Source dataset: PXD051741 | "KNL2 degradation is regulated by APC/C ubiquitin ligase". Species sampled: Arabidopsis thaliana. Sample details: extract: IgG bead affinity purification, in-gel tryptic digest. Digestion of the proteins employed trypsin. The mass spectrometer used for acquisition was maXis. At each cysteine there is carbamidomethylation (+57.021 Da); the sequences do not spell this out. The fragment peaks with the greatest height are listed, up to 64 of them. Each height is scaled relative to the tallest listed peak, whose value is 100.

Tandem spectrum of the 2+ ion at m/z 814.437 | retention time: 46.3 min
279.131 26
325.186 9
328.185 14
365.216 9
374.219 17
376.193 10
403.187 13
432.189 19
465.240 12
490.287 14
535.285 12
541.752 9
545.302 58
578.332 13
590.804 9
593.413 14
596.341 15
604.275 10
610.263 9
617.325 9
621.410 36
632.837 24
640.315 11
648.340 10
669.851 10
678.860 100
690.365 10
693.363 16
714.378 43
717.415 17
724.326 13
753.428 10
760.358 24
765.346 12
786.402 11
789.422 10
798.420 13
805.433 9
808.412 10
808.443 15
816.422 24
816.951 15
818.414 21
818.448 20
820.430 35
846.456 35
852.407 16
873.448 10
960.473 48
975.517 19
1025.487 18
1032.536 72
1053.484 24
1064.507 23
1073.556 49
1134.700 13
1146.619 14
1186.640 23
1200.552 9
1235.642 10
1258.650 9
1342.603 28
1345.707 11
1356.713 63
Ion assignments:
- y6, 717.415
- y7 +E, 846.456
- y8 +W, 1032.536
- y11 +PNI, 1356.713
- y11 2+, 678.860
- y12 2+ +A, 714.378
- b6, 596.341
- y11-H2O 2+, 669.851
- b5-H2O, 465.240
- b6-H2O, 578.332
- precursor-H2O 2+, 805.433
- int. PNI, 325.186
Hits:
1. SLAPNIWELDDVKK, probable, 90%
Calculated mass: 1626.8617 Da | Share of listed intensity explained: 30% | Bond coverage: 5 of 13 | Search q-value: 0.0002 | Neutral mass: 1626.859 Da | Residues whose order the peaks leave open: S1-L2, P4-I6, L9-K14